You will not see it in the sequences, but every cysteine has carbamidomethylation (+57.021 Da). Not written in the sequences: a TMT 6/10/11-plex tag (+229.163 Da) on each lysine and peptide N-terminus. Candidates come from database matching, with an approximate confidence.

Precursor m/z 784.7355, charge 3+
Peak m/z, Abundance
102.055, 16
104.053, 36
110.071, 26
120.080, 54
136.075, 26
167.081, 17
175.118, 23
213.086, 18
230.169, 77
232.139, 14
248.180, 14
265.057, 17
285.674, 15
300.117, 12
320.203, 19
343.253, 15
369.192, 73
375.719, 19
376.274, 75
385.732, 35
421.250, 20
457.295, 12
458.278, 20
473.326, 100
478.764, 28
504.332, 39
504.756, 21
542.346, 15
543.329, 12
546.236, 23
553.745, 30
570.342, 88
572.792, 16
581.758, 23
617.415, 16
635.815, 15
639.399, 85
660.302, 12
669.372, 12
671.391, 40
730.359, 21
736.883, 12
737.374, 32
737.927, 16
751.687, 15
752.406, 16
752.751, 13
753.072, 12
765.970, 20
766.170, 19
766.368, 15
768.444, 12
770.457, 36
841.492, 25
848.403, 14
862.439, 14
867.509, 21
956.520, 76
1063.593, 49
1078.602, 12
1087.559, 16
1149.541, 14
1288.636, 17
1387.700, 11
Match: LAEQVADMGSGVVEPS(+79.97)PK (0.99)
PTMs: phosphorylation on S16; Elemental formula: C93[13C]8H169N22[15N]2O35PS; Theoretical neutral mass: 2351.1850 Da; Precursor mass error: -0.1 ppm; Cleavages seen: 12 of 17; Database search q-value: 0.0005; Protein's organism: Danio rerio
Identified fragments: 473.326: y2; 639.399: y4-H3PO4; 230.169: intact tag; 956.520: b7; 376.274: y1; 369.192: y4 2+; 671.391: b4; 770.457: b5; 104.053: immonium M; 737.374: y4; 841.492: b6; 867.509: y6-H3PO4; 320.203: y4-H3PO4 2+; 1288.636: b11; 265.057: int PS(+79.97); 1087.559: b8; 102.055: immonium E; 343.253: b1; 542.346: y3-H3PO4; 848.403: y5-H2O; 768.444: y5-H3PO4; 543.329: b3; 1387.700: b12

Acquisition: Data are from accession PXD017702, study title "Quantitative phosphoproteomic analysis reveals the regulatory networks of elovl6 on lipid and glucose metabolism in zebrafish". Material from Danio rerio was analysed. Recorded for this sample: material: liver; extract: IMAC phosphopeptide enrichment; tmt mix: wild type and elovl6 knockout livers. Proteins were cut into peptides with trypsin. Note that the data were acquired on Q Exactive Plus with HCD fragmentation.